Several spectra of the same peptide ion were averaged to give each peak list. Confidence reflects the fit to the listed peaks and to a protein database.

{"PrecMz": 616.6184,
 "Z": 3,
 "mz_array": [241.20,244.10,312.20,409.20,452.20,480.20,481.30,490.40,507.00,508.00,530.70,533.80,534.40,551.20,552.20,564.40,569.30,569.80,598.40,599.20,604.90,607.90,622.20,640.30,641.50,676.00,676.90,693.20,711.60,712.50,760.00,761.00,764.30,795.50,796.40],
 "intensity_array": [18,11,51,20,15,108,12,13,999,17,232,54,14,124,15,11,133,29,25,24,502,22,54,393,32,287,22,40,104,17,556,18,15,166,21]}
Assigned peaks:
507.00 y15 3+
760.00 y15 2+
604.90 y11 2+
640.30 b7 or y12 2+
676.00 y13 2+
530.70 y16 3+
795.50 y16 2+
569.30 b6 or y10 2+
551.20 b6-H2O
480.20 b5-H2O
711.60 y14 2+
533.80 y9 2+
622.20 b7-H2O
312.20 b3-H2O
409.20 b4-H2O
552.20 b6-H2O isotope
481.30 b5-H2O isotope
Ranking: {"EEAPAAAAASENEHPEPK": 0.99}
Chemical formula: C77H118N22O31
Bonds covered: 6 of 17
From protein: Checkpoint signal transducer rad25 (rad25, P42657)
Organism: Schizosaccharomyces pombe
Residues the ladder does not order: S10-K18

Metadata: Sample: Schizosaccharomyces pombe. Fragment ions were generated by CID. The fragment scans are low resolution (about ±0.5 m/z).